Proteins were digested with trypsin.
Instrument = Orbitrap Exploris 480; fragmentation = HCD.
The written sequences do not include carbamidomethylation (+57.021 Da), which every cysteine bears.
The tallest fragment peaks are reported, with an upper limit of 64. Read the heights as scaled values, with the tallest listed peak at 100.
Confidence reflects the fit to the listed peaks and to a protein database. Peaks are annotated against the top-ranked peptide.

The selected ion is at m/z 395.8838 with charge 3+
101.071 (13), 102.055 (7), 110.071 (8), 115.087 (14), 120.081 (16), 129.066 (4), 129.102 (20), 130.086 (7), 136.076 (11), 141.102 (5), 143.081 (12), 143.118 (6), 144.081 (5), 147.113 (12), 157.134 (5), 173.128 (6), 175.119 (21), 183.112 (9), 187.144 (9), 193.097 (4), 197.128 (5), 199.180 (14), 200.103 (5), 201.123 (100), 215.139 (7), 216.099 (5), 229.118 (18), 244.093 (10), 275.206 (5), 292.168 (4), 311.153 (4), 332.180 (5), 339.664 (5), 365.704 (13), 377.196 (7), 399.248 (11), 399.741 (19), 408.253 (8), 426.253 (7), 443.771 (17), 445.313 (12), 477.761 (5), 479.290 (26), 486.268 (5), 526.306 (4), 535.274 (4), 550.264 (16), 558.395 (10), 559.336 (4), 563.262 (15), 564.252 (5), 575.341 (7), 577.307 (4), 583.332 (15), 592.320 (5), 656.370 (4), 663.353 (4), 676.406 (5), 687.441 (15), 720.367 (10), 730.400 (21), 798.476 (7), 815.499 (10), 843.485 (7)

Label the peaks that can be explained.
175.119 y1 +R, 526.306 y4 +HTL, 583.332 y5 +G, 292.168 y5^2, 730.400 y6 +F, 365.704 y6^2, 843.485 y7 +I, 477.761 y8-H2O^2, 535.274 y9-NH3^2, 102.055 immonium E, 110.071 immonium H, 120.081 immonium F

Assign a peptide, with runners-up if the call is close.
{"VNEIFGHTLR": 0.98}

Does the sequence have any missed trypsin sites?
No missed sites.

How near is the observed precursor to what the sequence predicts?
Theory gives m/z 395.8840; the error is then -0.5 ppm.

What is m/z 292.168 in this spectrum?
The ion y5^2 accounts for m/z 292.168: the last 5 residues (GHTLR), charge 2+.

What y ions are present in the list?
y1, y4, y5, y6 and y7.